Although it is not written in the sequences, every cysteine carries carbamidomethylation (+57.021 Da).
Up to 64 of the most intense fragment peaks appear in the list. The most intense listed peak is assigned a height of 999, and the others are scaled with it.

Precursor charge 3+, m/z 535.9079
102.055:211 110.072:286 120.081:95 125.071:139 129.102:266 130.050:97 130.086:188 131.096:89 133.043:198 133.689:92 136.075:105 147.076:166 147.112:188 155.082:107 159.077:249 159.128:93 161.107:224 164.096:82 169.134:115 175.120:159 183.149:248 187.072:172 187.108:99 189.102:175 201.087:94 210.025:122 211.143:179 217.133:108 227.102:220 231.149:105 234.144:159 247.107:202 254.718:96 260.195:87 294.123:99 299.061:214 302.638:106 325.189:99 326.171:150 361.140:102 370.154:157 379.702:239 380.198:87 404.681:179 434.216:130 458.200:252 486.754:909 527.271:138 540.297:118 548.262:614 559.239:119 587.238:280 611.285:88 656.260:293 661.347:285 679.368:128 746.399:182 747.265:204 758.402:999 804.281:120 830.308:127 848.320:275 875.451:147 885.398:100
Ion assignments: 175.120 y1, 434.216 y3, 548.262 y4, 661.347 y5, 758.402 y6, 379.702 y6++, 458.200 b4, 587.238 b5, 294.123 b5++, 747.265 b6, 848.320 b7, 830.308 b7-H2O, 325.189 int(PIN), 102.055 E immonium, 133.043 C(cam) immonium
Leading candidate: ARDDECTPINVCR
Posterior probability: 0.99
Runners-up: none found
Elemental formula: C62H104N22O24S2
Calculated mass: 1604.7035 Da
Precursor error: -1.0 ppm
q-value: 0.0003
Neutral mass: 1604.702 Da
Order taken from the database: A1-D4, V11-C12

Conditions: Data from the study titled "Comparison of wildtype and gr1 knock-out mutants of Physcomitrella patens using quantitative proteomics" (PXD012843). Organism: Physcomitrium patens. The study asks how loss of the plastid/mitochondrial glutathione reductase GR1 affects the moss proteome and redox balance. Wild-type background (redox sensor line) and gr1 knockout protonema were metabolically labelled with 15N and mixed, under low light or after 1 h of high light, with one label swap per light condition. Sample conditions: material: protonema; treatment: high light; time: 1 h; mixed genotypes: wild type background (plastid roGFP2 sensor line) and gr1 knockout. Enzyme: trypsin. Acquisition: HCD on Q Exactive.